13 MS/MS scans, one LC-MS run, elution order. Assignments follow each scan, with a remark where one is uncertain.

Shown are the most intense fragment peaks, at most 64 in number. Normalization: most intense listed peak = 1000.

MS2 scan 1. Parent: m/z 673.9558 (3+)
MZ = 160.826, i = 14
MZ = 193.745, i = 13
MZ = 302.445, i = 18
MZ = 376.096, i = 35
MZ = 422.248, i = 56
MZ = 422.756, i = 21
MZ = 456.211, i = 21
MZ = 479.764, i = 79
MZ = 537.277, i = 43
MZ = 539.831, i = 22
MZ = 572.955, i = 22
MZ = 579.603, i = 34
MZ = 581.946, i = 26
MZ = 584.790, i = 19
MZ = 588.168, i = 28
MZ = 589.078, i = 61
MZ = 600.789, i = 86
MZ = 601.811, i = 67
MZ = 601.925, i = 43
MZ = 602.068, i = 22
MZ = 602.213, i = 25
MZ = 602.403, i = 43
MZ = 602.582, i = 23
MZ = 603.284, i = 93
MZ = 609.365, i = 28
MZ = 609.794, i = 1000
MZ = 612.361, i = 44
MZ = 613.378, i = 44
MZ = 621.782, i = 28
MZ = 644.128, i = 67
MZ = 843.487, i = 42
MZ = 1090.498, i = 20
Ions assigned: no assignments
Proposed peptide: no peptide assigned

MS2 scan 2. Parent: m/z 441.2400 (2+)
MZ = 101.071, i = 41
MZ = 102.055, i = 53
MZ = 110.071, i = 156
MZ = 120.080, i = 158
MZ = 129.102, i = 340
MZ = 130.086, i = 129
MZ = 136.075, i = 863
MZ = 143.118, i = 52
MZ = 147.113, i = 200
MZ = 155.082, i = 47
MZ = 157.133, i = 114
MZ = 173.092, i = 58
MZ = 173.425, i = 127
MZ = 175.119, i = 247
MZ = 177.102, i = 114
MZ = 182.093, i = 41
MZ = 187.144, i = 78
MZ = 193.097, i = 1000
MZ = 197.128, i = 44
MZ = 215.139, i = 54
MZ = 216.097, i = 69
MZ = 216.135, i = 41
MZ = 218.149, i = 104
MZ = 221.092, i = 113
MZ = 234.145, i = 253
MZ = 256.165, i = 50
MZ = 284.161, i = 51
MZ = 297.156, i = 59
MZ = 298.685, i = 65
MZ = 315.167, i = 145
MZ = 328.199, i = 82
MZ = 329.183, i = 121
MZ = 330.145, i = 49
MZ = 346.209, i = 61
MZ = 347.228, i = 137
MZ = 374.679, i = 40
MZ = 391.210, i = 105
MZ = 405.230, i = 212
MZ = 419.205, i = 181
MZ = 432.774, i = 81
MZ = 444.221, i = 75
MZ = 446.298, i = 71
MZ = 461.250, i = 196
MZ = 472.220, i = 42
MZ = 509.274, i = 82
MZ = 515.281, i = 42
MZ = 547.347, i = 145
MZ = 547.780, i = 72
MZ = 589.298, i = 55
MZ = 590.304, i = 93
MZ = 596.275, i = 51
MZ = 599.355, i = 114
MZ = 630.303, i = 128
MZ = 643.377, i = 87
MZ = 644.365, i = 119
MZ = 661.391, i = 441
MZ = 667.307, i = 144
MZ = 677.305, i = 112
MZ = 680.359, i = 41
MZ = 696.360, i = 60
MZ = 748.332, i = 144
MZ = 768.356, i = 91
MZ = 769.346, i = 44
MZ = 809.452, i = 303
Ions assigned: y1-H2O at 129.102, y1-NH3 at 130.086, imm Y at 136.075, y1 at 147.113, a2 at 193.097, y4-NH3^2 at 215.139, NT internal at 216.097, y2-H2O at 216.135, b2 at 221.092, y2 at 234.145, NTV-H2O internal at 297.156, NTV internal at 315.167, y3 at 347.228, y4 at 446.298, y5 at 547.347, y6-H2O at 643.377, y6-NH3 at 644.365, y6 at 661.391
Proposed peptide: GYNTVISK (0.95)
Chemical formula: C39H64N10O13 | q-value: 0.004 | Protein match: Zinc-ribbon domain-containing protein (CLOSTASPAR_03546, C0D2Q7) | Residues whose order the peaks leave open: G1-Y2

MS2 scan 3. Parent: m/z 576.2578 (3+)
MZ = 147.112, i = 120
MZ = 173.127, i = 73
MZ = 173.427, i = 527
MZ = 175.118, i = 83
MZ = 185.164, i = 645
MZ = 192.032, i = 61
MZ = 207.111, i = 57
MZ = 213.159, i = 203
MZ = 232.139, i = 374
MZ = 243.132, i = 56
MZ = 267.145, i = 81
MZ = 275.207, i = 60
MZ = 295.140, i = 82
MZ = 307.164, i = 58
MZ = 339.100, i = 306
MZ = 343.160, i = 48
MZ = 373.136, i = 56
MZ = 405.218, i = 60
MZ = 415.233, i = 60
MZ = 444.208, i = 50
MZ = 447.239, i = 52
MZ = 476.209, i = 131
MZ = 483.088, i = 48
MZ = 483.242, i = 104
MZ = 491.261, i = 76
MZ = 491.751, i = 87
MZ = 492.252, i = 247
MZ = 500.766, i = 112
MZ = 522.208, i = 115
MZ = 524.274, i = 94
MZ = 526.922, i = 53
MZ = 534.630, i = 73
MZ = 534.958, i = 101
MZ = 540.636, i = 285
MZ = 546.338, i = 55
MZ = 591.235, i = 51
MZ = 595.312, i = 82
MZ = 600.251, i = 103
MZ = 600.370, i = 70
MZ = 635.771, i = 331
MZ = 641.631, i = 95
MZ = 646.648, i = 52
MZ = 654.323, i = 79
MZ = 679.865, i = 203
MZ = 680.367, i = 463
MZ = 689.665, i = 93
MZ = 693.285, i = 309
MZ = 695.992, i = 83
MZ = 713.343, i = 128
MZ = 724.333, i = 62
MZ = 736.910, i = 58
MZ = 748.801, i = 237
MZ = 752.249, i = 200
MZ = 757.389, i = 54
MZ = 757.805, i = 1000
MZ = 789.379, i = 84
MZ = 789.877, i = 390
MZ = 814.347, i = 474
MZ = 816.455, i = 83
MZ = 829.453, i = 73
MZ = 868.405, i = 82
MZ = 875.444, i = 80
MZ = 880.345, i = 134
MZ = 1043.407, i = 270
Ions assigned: no assignments
Proposed peptide: no confident match

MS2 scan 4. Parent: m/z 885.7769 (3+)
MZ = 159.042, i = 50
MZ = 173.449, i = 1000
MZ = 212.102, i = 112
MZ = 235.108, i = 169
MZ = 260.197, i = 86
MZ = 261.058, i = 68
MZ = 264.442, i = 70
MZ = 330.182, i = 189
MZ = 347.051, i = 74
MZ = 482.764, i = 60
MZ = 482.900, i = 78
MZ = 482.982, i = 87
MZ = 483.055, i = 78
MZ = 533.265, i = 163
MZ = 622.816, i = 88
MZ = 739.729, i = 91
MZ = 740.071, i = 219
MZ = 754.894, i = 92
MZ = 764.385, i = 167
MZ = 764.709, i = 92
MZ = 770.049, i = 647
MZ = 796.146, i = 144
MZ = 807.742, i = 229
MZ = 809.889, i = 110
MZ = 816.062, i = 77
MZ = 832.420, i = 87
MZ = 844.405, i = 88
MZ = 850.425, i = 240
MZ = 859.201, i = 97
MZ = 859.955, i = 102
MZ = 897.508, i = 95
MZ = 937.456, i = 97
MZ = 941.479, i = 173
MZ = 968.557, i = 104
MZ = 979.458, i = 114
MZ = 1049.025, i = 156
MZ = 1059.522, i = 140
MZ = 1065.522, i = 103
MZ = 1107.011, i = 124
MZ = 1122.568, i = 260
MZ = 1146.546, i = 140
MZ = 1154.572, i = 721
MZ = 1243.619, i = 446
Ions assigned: b2 at 235.108, y2 at 260.197, b3-H2O at 330.182, y22^3 at 770.049, y23^3 at 807.742, y18^2 at 941.479, y20^2 at 1049.025, y22-CH4SO^2 at 1122.568, y22^2 at 1154.572, y13 at 1243.619
Proposed peptide: FSLPNSQIM(+15.99)IHQPSGGAQGQATEIK (0.90)
Chemical formula: C114H183N33O38S | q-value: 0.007 | Protein match: ATP-dependent Clp protease proteolytic subunit (clpP, C0D190) | Residues whose order the peaks leave open: F1-S2, P4-N5, S6-Q7, I8-Q12, P13-E23, I24-K25

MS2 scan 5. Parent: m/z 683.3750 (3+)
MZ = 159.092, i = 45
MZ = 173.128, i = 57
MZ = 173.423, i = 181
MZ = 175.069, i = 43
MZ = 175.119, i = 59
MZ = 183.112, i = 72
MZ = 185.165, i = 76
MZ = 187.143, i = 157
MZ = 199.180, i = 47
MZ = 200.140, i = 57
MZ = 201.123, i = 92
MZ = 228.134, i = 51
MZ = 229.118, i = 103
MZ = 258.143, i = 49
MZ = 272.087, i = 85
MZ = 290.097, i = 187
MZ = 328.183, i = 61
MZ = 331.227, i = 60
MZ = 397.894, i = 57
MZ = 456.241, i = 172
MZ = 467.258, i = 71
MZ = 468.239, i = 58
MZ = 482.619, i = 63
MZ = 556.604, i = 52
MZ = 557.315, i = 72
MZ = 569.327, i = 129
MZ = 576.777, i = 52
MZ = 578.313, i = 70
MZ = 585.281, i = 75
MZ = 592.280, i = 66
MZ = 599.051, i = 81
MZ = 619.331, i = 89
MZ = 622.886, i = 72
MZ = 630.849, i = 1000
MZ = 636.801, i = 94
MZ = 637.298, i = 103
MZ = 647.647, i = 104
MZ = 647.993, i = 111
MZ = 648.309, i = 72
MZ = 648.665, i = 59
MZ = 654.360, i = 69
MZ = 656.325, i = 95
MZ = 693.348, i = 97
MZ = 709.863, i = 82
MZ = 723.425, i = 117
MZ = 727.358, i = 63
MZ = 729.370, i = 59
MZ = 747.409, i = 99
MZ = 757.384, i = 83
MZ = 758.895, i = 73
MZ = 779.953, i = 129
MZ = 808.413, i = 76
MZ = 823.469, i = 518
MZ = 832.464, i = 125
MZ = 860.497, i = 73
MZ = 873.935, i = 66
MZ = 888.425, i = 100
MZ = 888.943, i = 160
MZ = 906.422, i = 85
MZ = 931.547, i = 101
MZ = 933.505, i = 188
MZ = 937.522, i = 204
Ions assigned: b2 at 175.069, y2-H2O at 258.143, b3-H2O at 272.087, b3 at 290.097, b6-H2O at 585.281, y5 at 619.331, y18^3 at 654.360, y13^2 at 723.425, y14^2 at 779.953, y15^2 at 823.469, y7 at 860.497, y8 at 931.547, y17^2 at 937.522
Proposed peptide: SSDLSISDKAIALKTEIEK (0.90)
Chemical formula: C88H154N22O33 | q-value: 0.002 | Protein match: YicC/YloC family endoribonuclease (WMQ36_21990, A0ABV1DBA1) | Residues whose order the peaks leave open: S7-I11, L13-K14, T15-K19

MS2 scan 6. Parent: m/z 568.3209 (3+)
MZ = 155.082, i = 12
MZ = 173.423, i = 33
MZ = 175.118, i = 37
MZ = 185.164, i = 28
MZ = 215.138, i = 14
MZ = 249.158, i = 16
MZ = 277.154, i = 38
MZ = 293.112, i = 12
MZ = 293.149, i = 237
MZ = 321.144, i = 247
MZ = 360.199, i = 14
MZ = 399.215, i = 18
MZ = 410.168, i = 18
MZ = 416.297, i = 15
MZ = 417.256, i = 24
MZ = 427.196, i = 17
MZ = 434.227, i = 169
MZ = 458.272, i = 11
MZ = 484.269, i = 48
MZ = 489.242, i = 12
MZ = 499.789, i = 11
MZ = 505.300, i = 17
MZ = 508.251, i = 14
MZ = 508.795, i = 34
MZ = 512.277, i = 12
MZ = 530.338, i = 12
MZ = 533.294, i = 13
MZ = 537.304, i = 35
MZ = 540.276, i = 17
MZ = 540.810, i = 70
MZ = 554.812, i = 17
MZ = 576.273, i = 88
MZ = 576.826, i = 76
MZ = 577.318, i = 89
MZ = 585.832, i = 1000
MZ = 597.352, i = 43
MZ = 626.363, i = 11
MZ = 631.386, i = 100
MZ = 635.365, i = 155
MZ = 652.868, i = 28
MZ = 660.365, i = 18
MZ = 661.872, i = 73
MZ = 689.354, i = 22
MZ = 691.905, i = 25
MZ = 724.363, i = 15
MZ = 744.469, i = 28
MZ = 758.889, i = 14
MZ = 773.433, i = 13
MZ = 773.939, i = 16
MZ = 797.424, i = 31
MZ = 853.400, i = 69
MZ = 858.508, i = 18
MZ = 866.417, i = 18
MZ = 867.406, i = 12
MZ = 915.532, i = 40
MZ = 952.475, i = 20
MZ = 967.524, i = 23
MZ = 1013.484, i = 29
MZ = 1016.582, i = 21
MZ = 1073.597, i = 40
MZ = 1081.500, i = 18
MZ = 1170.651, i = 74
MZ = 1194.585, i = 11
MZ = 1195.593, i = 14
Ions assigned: no assignments
Proposed peptide: unassigned
A peptide near this m/z would explain some peaks: GTLHLSDEVEIIGIHEDIRK/4 at m/z 569.31, with y3 at 416.297, y5 at 660.365, b7 at 724.363, y6 at 797.424, b8 at 853.400, b9 at 952.475

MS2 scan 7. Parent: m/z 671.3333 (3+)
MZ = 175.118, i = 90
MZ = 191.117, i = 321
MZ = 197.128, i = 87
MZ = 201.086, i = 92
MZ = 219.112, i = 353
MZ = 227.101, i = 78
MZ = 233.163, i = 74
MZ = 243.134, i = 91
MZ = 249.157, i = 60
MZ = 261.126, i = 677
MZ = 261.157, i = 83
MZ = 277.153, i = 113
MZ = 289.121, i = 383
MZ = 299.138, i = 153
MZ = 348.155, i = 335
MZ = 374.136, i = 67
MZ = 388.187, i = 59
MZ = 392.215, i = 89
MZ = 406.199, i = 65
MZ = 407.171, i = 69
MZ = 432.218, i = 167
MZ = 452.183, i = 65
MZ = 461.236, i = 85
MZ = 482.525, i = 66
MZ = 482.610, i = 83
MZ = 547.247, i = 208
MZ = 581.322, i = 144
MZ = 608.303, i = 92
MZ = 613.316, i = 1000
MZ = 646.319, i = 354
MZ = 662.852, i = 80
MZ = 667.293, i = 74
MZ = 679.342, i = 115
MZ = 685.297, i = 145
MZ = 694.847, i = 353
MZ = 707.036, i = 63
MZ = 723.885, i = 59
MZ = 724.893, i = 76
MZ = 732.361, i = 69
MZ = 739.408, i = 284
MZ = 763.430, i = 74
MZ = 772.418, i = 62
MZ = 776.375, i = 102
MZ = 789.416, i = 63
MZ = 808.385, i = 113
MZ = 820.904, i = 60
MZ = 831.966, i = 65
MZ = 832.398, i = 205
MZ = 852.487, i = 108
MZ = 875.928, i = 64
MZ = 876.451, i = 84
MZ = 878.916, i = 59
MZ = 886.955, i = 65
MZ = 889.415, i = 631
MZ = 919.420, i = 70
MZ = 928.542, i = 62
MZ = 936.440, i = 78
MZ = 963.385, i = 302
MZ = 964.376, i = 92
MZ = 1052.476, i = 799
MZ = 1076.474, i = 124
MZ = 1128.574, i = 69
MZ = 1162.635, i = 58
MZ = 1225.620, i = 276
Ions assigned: a2 at 191.117, b2 at 219.112, b3 at 348.155, PEM(+15.99) internal at 374.136, EIY-H2O internal at 388.187, y4 at 392.215, EIY internal at 406.199, b4 at 461.236, y11^2 at 613.316, y12-CH4SO^2 at 662.852, y12^2 at 694.847, y7 at 739.408, y13^2 at 776.375, y8 at 852.487, y10 at 1128.574, y11 at 1225.620
Proposed peptide: FAEIYYPEM(+15.99)LPHISSAK (0.98)
Chemical formula: C94H138N20O27S | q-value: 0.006 | Protein match: [FeFe] hydrogenase, group A (WMQ36_16915, A0ABV1D8E1) | Residues whose order the peaks leave open: F1-A2, E8-M9, P11-I13, S14-K17

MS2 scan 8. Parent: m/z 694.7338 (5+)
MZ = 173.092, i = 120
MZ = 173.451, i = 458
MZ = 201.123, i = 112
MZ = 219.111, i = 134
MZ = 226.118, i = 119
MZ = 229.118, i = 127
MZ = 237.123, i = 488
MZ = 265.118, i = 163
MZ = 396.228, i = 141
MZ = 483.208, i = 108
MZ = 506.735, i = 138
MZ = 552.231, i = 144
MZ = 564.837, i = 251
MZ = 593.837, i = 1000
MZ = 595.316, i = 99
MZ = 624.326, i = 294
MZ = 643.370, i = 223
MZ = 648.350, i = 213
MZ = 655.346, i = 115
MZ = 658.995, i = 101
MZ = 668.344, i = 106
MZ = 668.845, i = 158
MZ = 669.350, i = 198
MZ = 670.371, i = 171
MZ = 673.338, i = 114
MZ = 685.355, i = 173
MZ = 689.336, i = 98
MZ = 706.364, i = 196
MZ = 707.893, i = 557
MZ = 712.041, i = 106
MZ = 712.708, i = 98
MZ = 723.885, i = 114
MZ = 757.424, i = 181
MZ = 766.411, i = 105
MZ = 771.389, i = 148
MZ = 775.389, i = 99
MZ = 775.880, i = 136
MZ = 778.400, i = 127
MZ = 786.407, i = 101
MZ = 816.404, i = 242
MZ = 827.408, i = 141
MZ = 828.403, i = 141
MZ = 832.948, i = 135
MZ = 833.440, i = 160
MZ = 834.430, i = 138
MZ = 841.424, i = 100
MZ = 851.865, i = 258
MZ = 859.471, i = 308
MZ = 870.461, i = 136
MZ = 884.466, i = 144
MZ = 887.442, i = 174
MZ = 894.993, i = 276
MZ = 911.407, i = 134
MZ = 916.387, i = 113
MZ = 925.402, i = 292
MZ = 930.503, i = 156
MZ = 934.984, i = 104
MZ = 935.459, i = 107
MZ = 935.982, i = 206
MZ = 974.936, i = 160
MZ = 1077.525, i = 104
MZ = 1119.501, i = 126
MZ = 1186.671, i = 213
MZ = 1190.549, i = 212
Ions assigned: no assignments
Proposed peptide: unknown

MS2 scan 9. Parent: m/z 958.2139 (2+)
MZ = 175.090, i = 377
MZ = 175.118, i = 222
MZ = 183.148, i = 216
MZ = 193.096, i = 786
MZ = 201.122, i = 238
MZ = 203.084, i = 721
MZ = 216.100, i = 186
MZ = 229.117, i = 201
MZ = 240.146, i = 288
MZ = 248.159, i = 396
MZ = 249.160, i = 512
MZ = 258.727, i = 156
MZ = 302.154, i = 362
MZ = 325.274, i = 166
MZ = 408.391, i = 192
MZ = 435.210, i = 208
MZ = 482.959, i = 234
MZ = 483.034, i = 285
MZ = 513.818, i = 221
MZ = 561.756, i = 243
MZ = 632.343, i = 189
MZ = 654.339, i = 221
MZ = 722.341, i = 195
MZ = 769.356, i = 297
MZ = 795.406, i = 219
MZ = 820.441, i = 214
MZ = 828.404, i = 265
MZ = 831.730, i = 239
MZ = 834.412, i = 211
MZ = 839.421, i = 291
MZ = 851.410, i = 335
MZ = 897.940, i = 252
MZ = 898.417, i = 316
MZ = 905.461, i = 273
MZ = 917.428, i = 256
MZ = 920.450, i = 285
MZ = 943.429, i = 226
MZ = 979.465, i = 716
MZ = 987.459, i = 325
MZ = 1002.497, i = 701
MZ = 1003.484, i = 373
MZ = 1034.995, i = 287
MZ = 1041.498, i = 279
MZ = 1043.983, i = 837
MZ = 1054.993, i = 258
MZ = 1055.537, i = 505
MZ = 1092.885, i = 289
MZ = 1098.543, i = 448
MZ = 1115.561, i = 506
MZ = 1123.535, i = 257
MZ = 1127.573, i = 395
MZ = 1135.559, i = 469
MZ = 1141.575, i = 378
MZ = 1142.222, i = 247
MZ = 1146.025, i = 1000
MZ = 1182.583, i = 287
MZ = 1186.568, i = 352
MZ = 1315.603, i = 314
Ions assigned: no assignments
Proposed peptide: unidentified

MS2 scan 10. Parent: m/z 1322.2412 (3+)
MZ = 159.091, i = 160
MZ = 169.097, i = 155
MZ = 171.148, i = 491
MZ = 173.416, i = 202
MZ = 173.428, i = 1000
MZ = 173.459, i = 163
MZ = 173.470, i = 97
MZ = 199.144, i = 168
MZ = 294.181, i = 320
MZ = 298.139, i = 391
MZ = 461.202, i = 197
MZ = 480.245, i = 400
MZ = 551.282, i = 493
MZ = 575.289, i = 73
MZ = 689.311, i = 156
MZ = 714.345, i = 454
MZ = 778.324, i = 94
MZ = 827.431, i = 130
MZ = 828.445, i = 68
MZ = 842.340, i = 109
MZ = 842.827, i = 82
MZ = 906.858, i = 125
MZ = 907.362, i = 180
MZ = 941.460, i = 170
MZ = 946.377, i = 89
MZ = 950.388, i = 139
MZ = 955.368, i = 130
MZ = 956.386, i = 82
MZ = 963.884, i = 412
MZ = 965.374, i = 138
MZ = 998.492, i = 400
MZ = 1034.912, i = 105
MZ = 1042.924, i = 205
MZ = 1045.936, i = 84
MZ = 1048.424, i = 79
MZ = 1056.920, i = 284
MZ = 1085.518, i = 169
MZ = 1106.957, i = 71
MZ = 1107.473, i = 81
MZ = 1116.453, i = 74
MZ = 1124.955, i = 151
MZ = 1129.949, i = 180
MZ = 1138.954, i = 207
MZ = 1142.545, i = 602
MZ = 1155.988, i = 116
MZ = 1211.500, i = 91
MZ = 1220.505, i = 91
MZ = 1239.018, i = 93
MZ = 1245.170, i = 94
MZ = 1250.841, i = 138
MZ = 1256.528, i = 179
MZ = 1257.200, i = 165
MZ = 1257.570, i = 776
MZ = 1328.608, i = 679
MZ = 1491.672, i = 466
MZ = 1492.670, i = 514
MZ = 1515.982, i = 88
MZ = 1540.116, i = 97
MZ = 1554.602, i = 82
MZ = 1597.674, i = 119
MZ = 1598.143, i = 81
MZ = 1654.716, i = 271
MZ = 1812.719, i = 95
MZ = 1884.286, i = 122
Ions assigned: no assignments
Proposed peptide: unassigned

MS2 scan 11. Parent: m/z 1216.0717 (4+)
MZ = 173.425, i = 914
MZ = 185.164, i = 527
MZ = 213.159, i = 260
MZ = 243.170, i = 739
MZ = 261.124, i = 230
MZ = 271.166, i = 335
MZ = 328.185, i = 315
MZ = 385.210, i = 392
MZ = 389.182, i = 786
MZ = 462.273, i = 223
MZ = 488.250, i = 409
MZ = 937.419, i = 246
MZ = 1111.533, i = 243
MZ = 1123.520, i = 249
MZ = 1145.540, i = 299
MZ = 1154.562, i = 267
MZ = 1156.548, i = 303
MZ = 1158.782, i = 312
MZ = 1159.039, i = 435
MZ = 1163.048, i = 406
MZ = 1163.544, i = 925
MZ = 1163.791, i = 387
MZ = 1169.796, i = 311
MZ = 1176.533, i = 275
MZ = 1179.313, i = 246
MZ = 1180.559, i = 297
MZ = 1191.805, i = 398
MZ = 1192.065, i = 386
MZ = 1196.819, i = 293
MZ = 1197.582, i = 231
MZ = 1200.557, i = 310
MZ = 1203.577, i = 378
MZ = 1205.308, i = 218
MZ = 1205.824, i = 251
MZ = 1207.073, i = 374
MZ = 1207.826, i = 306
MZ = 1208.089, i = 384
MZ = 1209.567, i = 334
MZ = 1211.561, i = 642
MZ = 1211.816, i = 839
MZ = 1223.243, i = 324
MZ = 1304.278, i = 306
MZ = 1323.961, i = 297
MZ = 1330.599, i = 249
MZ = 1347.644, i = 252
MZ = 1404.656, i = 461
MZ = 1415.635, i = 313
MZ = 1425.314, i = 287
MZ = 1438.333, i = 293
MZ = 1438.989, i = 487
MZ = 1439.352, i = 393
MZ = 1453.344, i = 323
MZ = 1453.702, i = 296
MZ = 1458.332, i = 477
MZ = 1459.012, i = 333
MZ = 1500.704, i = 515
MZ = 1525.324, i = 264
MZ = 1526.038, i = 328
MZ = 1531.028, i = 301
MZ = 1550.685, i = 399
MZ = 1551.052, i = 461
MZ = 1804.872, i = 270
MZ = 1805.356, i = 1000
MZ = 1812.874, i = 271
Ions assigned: no assignments
Proposed peptide: no reliable match

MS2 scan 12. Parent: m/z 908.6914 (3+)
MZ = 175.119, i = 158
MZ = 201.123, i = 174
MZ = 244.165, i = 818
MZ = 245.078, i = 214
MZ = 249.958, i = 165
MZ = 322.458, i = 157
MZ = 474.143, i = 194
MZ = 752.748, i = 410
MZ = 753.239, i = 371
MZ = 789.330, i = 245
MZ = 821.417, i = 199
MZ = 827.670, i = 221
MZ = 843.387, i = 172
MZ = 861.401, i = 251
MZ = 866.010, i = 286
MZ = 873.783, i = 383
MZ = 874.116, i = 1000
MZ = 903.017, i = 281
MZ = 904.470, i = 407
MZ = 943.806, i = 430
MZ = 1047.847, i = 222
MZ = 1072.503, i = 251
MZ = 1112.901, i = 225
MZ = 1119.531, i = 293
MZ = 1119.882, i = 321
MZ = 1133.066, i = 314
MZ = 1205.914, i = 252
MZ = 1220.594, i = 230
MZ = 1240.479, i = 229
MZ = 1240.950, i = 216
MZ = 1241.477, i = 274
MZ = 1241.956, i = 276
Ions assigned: no assignments
Proposed peptide: unassigned

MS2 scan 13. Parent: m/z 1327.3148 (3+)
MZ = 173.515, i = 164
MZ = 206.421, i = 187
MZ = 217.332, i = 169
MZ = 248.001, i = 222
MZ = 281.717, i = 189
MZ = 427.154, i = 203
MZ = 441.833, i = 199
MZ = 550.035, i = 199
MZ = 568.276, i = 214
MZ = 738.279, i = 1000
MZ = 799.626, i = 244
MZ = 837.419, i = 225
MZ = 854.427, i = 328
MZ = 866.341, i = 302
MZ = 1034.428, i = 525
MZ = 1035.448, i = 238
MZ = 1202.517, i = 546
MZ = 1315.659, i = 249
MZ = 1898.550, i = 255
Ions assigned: no assignments
Proposed peptide: none found

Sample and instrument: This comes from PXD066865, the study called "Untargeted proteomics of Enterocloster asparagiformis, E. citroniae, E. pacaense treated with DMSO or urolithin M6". Experimental condition: material: cell lysate; treatment: vehicle (DMSO); time: 4 h. Proteins were subjected to digestion with trypsin. The measurements were made on Orbitrap Fusion.